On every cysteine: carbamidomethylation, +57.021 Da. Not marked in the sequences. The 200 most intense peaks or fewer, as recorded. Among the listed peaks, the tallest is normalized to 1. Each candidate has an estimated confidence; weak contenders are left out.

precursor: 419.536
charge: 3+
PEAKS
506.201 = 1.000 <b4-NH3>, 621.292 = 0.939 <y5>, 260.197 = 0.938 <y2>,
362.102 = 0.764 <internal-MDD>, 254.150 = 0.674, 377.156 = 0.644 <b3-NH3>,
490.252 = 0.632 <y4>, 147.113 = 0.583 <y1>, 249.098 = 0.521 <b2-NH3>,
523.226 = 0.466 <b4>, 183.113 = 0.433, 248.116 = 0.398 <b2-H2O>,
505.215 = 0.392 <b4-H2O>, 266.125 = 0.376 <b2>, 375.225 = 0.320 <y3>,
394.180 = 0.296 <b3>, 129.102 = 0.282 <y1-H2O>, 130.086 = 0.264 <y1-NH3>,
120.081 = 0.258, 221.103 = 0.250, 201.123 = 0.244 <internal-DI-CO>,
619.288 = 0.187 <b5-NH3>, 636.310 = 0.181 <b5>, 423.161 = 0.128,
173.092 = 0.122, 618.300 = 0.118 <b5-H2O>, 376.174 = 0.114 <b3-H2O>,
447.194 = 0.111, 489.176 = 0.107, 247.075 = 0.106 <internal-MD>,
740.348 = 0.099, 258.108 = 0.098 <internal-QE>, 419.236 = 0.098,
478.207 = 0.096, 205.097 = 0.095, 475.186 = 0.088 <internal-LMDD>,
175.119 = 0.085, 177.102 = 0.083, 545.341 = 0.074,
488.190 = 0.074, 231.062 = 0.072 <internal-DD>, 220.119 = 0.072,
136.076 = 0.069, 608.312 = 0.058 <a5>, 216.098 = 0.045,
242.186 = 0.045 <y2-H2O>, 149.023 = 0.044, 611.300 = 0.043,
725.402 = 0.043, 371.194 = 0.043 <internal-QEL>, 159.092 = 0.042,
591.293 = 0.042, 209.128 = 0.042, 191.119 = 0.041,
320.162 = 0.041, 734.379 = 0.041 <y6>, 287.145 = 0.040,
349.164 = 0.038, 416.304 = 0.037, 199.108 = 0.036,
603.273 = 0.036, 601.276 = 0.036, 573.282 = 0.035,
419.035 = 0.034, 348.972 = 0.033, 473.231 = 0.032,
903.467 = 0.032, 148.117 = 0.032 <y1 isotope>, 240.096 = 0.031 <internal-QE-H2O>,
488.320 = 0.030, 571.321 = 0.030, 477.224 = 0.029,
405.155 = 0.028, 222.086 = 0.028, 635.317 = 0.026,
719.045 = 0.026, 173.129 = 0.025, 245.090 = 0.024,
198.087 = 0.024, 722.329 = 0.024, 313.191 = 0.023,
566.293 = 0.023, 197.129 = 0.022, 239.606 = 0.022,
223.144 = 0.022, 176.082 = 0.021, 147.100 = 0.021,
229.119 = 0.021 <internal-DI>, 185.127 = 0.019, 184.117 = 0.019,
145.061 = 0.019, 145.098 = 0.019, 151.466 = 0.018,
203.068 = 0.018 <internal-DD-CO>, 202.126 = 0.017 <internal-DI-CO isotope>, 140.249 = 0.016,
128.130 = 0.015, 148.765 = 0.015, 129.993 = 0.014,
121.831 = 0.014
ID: QHQELMDDIK
Probability: 99%
Mods: none; Share of listed intensity explained: 71%; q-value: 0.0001; Stretches of unproven order: Q1-H2

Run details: Organisms in this study: Spodoptera frugiperda and Trichoplusia ni. The proteins underwent trypsin digestion. Note that fragments of known charge are reported as if singly charged.